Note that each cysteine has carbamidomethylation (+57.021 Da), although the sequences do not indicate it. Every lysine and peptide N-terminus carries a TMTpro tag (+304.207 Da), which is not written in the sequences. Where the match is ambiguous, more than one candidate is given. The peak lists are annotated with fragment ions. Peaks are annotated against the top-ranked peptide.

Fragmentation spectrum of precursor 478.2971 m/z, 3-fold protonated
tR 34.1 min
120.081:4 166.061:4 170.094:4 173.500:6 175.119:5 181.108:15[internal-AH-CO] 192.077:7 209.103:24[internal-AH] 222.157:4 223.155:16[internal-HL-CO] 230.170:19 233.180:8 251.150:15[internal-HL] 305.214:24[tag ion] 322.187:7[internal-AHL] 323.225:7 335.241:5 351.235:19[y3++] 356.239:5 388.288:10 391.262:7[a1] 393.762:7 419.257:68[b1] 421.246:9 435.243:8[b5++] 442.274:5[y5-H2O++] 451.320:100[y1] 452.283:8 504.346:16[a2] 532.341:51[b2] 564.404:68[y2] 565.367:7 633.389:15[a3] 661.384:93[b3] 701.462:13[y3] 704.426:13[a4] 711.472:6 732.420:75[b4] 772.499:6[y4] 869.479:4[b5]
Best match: NLEAHLK (confidence 99%)
Modified residues: only the fixed ones | Intensity explained: 84% | Bond coverage: 6 of 6 | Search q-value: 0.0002 | Neutral mass: 1431.869 Da | Order taken from the database: none

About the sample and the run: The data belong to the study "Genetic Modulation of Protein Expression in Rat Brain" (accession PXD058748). The sample under study is from Rattus norvegicus. The sample: material: whole brain. The proteins were cleaved with trypsin. Spectra were acquired by HCD fragmentation; the instrument was Orbitrap Fusion.